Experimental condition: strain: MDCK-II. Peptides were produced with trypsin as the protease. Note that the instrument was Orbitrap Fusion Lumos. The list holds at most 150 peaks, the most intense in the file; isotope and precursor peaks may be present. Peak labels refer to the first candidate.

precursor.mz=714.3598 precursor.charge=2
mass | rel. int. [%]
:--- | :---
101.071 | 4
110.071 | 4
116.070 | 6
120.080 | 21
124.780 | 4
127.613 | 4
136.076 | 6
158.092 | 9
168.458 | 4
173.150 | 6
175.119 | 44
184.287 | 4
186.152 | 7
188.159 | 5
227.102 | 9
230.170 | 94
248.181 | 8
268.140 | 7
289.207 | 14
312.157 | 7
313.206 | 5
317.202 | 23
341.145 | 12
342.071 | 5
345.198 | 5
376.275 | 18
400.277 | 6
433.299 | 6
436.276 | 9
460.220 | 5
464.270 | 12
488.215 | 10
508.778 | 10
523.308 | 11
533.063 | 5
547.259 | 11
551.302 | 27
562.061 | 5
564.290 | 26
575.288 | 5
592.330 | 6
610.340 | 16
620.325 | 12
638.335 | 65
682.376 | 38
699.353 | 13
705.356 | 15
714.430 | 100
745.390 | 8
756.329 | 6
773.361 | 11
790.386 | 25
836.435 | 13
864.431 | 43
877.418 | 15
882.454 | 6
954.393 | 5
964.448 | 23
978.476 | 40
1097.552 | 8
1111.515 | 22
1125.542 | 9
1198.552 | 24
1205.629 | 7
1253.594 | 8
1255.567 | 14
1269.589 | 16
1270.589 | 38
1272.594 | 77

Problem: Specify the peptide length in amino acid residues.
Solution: A total of 10 residues.

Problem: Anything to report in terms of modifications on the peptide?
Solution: Yes. Modification(s): a TMT 6/10/11-plex tag on the N-terminus.

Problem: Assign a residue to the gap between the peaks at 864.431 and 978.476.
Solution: Gap: 114.045 | Match: asparagine (N) | Residue mass: 114.043

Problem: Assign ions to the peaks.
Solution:
175.119	y(1)
564.290	y(4)
790.386	y(6)
877.418	y(7)
964.448	y(8)
1111.515	y(9)
317.202	b(1)
464.270	b(2)
551.302	b(3)
638.335	b(4)
864.431	b(6)
978.476	b(7)
1125.542	b(8)
1253.594	b(9)
158.092	y(1)-NH3
547.259	y(4)-NH3
773.361	y(6)-NH3
620.325	b(4)-H2O
289.207	a(1)
436.276	a(2)
523.308	a(3)
610.340	a(4)
836.435	a(6)
1097.552	a(8)
705.356	prec-H2O^2+
227.102	internal-PE
341.145	internal-PEN
488.215	internal-PENF
101.071	imm Q
120.080	imm F
230.170	tag ion

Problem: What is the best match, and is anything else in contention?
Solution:
1. (+229.16)-SFSSPENFQR | 99%

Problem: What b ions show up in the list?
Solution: b1, b2, b3, b4, b6, b7, b8 and b9.

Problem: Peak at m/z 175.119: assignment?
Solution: The peak at m/z 175.119 is y(1): the last residue (R), charge 1+.